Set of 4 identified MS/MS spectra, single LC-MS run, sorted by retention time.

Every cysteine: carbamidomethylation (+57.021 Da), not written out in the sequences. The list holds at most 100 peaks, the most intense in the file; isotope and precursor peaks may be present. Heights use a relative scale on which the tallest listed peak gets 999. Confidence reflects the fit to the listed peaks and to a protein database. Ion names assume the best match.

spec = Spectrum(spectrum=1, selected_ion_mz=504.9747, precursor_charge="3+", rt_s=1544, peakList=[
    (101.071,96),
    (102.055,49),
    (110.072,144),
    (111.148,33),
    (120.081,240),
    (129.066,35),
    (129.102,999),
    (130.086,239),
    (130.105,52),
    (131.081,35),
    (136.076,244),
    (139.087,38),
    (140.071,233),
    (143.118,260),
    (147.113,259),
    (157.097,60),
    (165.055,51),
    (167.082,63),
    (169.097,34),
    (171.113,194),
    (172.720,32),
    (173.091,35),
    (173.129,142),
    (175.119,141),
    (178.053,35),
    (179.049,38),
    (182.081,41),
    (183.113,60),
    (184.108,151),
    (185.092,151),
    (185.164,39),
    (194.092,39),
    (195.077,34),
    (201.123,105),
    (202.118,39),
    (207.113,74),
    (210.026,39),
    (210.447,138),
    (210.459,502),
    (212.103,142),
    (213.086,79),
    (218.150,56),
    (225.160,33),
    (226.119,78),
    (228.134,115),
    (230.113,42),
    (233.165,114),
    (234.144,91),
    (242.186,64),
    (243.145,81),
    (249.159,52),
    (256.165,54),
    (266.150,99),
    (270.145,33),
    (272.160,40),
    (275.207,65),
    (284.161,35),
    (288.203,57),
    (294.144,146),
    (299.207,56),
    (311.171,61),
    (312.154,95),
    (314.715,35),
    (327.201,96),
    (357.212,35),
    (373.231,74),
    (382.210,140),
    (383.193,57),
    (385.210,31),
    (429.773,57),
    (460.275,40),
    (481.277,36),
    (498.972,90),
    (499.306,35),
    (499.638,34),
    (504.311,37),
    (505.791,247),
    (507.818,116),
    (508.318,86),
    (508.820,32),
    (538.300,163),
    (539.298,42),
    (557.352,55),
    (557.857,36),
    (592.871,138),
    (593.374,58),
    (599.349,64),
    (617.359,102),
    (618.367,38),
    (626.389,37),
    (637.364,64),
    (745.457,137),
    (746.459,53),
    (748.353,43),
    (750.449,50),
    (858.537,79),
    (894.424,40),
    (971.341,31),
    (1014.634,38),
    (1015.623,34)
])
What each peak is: [(147.11, "y1 +K"), (275.21, "y2 +K"), (617.36, "y5 +EVN"), (745.46, "y6 +K"), (373.23, "y6^2+"), (858.54, "y7 +I"), (429.77, "y7^2+"), (1014.63, "y9 +GV"), (507.82, "y9^2+"), (557.35, "y10^2+ +V"), (592.87, "y11^2+ +A"), (230.11, "b2 +QT"), (129.10, "y1-H2O"), (130.09, "y1-NH3"), (599.35, "y5-H2O"), (212.10, "b2-H2O"), (213.09, "b2-NH3"), (311.17, "b3-H2O"), (312.15, "b3-NH3"), (382.21, "b4-H2O"), (383.19, "b4-NH3"), (481.28, "b5-H2O"), (538.30, "b6-H2O"), (637.36, "b7-H2O"), (750.45, "b8-H2O"), (101.07, "a1"), (202.12, "a2"), (498.97, "parent-H2O^3+"), (228.13, "AVG internal"), (256.17, "VGV internal"), (272.16, "TVA internal"), (327.20, "VAVG internal"), (357.21, "KEV internal"), (102.06, "imm. E"), (130.11, "y1-H2O isotope"), (499.31, "parent-H2O^3+ isotope"), (499.64, "parent-H2O^3+ 2nd isotope"), (508.32, "y9^2+ isotope"), (508.82, "y9^2+ 2nd isotope"), (557.86, "y10^2+ isotope"), (593.37, "y11^2+ isotope"), (618.37, "y5 isotope"), (746.46, "y6 isotope")]
Hits:
1) QTVAVGVIKEVNKK 0.99

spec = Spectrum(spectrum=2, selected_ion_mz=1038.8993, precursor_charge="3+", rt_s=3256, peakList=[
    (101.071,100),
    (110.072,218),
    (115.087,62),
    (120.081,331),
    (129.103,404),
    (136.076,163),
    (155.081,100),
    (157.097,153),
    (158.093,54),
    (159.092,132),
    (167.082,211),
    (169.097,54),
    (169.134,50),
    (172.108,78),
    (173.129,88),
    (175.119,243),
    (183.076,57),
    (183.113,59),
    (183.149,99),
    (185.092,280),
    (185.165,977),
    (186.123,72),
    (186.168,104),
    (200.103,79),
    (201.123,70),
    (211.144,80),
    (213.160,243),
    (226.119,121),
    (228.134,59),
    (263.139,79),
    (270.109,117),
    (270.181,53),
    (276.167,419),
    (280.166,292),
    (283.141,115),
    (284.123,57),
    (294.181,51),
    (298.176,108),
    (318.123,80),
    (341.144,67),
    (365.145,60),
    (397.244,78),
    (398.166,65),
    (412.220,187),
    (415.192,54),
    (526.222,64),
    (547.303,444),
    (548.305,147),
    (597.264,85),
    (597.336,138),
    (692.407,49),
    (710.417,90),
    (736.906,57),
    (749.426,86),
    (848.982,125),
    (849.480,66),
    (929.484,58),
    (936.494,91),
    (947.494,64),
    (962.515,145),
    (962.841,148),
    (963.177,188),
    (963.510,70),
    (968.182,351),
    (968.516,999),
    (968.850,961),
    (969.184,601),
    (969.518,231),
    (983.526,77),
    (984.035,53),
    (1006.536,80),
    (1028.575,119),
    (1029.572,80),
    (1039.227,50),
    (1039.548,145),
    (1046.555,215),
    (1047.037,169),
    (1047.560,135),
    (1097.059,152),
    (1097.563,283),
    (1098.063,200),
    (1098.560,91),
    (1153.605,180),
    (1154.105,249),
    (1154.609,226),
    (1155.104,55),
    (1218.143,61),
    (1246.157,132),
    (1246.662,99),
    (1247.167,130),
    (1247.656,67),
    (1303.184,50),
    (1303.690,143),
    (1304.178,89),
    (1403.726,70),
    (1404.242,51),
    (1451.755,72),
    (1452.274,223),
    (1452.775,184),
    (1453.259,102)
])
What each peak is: [(175.12, "y1 +R"), (547.30, "y4 +LVC"), (947.49, "y8"), (1046.56, "y9 +V"), (1097.06, "y20^2+"), (1153.61, "y21^2+ +L"), (1246.16, "y23^2+ +GK"), (1303.18, "y24^2+ +N"), (1451.76, "y27^2+ +PSL"), (968.18, "y27^3+"), (213.16, "b2 +VI"), (397.24, "b4 +PS"), (158.09, "y1-NH3"), (318.12, "y2-NH3"), (929.48, "y8-H2O"), (1028.58, "y9-H2O"), (597.34, "b12-H2O^2+"), (185.17, "a2"), (280.17, "IPS-H2O internal"), (298.18, "IPS internal"), (412.22, "PSLN internal"), (120.08, "imm. F"), (186.17, "a2 isotope"), (548.31, "y4 isotope"), (968.52, "y27^3+ isotope"), (968.85, "y27^3+ 2nd isotope"), (969.18, "y27^3+ 3rd isotope"), (1029.57, "y9-H2O isotope"), (1047.56, "y9 isotope"), (1097.56, "y20^2+ isotope"), (1098.06, "y20^2+ 2nd isotope"), (1098.56, "y20^2+ 3rd isotope"), (1154.11, "y21^2+ isotope"), (1154.61, "y21^2+ 2nd isotope"), (1155.10, "y21^2+ 3rd isotope"), (1246.66, "y23^2+ isotope"), (1247.17, "y23^2+ 2nd isotope"), (1303.69, "y24^2+ isotope")]
Hits:
1) VIPSLNGKLTGMAFRVPTADVSVVDLVCR 0.99

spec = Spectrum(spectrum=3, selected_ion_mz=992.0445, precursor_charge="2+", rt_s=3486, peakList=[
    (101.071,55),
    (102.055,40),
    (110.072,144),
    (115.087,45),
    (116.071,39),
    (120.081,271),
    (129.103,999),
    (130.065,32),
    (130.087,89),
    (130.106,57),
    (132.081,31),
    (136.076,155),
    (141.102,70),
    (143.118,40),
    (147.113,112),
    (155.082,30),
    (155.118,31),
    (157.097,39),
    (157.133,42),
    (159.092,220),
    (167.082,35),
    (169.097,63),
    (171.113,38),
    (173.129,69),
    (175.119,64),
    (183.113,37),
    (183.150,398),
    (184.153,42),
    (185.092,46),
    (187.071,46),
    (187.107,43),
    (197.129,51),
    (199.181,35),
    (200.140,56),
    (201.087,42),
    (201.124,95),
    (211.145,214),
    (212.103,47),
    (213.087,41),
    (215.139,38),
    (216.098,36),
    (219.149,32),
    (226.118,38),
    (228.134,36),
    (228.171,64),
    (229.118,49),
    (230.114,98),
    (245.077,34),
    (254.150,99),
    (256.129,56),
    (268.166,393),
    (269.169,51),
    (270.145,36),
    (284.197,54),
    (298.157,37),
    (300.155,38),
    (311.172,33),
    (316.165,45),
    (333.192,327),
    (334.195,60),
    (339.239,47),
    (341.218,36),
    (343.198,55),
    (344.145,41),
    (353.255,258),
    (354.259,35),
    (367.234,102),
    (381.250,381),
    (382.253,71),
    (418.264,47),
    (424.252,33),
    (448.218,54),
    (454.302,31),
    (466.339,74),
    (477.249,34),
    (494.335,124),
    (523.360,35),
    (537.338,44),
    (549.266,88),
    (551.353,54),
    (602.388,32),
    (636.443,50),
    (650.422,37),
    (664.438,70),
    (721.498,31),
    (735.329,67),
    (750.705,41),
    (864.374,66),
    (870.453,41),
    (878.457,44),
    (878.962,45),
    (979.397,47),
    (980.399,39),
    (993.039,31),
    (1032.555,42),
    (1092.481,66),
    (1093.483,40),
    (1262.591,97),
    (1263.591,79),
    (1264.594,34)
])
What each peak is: [(147.11, "y1 +K"), (333.19, "y2 +W"), (448.22, "y3 +D"), (549.27, "y4 +T"), (735.33, "y6 +GE"), (864.37, "y7 +E"), (979.40, "y8 +D"), (1092.48, "y9 +I"), (1262.59, "y11 +GL"), (878.46, "y16^2+"), (228.17, "b2 +VK"), (721.50, "b7"), (129.10, "y1-H2O"), (130.09, "y1-NH3"), (316.17, "y2-NH3"), (211.15, "b2-NH3"), (494.34, "b10-NH3^2+"), (551.35, "b11-H2O^2+"), (268.17, "PLG internal"), (284.20, "LGL internal"), (339.24, "KPL internal"), (341.22, "GLLG internal"), (381.25, "PLGL internal"), (102.06, "imm. E"), (159.09, "imm. W"), (130.11, "y1-H2O isotope"), (269.17, "PLG internal isotope"), (334.20, "y2 isotope"), (382.25, "PLGL internal isotope"), (878.96, "y16^2+ isotope"), (980.40, "y8 isotope"), (1093.48, "y9 isotope"), (1263.59, "y11 isotope"), (1264.59, "y11 2nd isotope")]
Hits:
1) VKPLGLLGLIDEGETDWK 0.99
Another precursor seems to contribute: MGREPLSVTQLSSPASGFVSDIDALSLAK [z=3] - y4 418.26, y6 602.39, b8 870.45, y10 1032.56

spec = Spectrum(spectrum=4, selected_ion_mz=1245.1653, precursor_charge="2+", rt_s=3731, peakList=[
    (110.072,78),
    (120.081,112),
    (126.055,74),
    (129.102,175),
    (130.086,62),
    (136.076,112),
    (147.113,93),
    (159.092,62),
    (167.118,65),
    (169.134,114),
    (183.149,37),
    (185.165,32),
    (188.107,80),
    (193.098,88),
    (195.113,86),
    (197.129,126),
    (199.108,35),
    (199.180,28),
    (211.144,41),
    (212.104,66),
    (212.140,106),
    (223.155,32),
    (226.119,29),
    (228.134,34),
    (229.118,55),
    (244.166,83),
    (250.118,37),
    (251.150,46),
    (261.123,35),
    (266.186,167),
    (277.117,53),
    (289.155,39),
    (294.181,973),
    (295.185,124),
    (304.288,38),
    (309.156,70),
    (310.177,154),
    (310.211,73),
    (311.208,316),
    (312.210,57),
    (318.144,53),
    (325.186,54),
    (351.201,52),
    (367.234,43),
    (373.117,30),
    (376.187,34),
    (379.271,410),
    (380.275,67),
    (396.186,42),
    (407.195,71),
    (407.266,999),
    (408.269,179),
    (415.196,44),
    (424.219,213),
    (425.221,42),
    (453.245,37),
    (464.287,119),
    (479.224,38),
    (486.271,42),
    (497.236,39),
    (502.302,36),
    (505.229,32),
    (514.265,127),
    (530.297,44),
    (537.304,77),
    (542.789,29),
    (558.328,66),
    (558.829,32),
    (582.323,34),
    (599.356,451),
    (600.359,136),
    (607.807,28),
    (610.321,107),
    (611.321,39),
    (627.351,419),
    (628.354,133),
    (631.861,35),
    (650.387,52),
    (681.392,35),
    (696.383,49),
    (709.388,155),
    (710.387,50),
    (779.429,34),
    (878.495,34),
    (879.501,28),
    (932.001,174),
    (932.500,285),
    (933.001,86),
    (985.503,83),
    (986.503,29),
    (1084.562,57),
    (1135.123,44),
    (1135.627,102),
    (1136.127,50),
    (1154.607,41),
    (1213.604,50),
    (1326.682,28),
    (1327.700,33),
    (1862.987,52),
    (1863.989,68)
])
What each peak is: [(147.11, "y1 +K"), (310.18, "y2 +Y"), (424.22, "y3 +N"), (537.30, "y4 +I"), (650.39, "y5 +L"), (779.43, "y6 +E"), (878.50, "y7 +V"), (1154.61, "y9 +FE"), (1862.99, "y16"), (932.00, "y16^2+"), (1135.12, "y20^2+"), (318.14, "b3 +GYP"), (415.20, "b4 +P"), (514.27, "b5 +V"), (627.35, "b6 +I"), (129.10, "y1-H2O"), (130.09, "y1-NH3"), (407.20, "y3-NH3"), (193.10, "a2"), (486.27, "a5"), (599.36, "a6"), (294.18, "PPV internal"), (309.16, "PPN internal"), (310.21, "PVI internal"), (376.19, "VFE internal"), (396.19, "PPNS internal"), (407.27, "PPVI internal"), (497.24, "PPNST internal"), (505.23, "FEVE internal"), (610.32, "PPNSTL internal"), (120.08, "imm. F"), (136.08, "imm. Y"), (295.19, "PPV internal isotope"), (408.27, "PPVI internal isotope"), (425.22, "y3 isotope"), (600.36, "a6 isotope"), (611.32, "PPNSTL internal isotope"), (628.35, "b6 isotope"), (879.50, "y7 isotope"), (932.50, "y16^2+ isotope"), (933.00, "y16^2+ 2nd isotope"), (1135.63, "y20^2+ isotope"), (1136.13, "y20^2+ 2nd isotope"), (1863.99, "y16 isotope")]
Hits:
1) GYPPVIPPNSTLVFEVELINYK 0.99
From protein: peptidylprolyl isomerase (BOX15_Mlig028979g1, A0A267F7U4)

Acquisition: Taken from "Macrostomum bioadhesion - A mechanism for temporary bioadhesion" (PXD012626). Species: Macrostomum lignano. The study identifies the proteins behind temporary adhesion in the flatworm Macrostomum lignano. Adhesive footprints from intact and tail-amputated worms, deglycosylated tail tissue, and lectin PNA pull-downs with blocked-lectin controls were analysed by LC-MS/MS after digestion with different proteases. Conditions of this sample: strain: DV1. Proteolysis was carried out with trypsin. Fragmentation was carried out by HCD, with Q Exactive as the instrument.